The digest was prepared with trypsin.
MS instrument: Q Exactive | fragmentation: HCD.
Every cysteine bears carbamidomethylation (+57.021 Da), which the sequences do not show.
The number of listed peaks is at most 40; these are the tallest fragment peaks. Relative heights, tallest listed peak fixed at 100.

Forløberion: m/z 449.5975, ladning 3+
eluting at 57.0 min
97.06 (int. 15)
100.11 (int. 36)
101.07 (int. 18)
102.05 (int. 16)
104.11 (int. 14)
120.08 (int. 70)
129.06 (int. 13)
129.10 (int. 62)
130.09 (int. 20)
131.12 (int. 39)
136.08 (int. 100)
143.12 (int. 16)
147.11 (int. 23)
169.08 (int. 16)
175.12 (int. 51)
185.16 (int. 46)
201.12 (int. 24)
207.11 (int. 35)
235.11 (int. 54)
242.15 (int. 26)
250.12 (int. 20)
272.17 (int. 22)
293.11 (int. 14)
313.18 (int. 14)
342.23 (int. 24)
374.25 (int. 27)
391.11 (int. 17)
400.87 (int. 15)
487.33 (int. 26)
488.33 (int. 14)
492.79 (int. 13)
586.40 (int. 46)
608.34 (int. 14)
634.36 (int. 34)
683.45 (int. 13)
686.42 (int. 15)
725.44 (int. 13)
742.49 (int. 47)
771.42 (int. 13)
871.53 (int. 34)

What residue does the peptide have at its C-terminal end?
Arginine, written R.

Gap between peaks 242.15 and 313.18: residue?
The gap amounts to 71.03; the matching residue is alanine (A) at residue mass 71.04.

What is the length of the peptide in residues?
Length: 12 residues.

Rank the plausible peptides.
LQAYEGVVIAKR - 99%

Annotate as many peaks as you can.
immonium Y at 136.08, y1 at 175.12, y7 at 742.49, y5 at 586.40, y8 at 871.53, y3 at 374.25, b2 at 242.15, y4 at 487.33, immonium Q at 101.07, immonium E at 102.05, y11-18^2 at 608.34, b3 at 313.18

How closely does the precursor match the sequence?
Calculated m/z: 449.5979; error: -0.8 ppm.

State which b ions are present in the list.
b2 and b3.